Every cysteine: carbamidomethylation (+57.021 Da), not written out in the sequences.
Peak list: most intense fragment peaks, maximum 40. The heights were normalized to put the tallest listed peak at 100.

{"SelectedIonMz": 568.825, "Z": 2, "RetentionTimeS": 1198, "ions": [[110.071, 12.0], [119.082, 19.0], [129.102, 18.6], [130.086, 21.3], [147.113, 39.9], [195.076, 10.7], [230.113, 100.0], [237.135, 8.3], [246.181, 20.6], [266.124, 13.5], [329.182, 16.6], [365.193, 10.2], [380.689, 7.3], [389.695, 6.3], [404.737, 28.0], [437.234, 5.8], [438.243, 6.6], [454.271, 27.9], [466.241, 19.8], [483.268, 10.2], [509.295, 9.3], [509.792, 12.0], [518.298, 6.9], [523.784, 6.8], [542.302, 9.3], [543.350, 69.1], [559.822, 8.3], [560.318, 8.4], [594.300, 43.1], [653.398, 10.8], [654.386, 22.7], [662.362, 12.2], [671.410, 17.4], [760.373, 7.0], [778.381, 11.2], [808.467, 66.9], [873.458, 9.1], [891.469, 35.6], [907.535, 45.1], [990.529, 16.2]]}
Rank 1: TQVHQPSLVK - 99%
Elemental formula: C50H85N15O15; Calculated mass: 1135.6350 Da; Observed mass: 1135.635 Da; Order not fixed by the main ion series: P6-S7
Ions assigned: imm H (110.07), y1-H2O+ (129.10), y1-NH3+ (130.09), y1+ (147.11), b2+ (230.11), internal VH (237.14), y2+ (246.18), internal HQ (266.12), b3+ (329.18), internal QVH (365.19), b7-H2O++ (380.69), b7++ (389.70), y7++ (404.74), b8-H2O++ (437.23), a4+ (438.24), y8++ (454.27), b4+ (466.24), y9-H2O++ (509.30), y9-NH3++ (509.79), y9++ (518.30), y5+ (543.35), prec-H2O++ (559.82), b5+ (594.30), y6-H2O+ (653.40), y6-NH3+ (654.39), y6+ (671.41), b7-H2O+ (760.37), b7+ (778.38), y7+ (808.47), b8-H2O+ (873.46), b8+ (891.47), y8+ (907.54), b9+ (990.53)

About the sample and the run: The sample: run type: standard. The data were collected using HCD fragmentation. Sample: chemically synthesised peptides.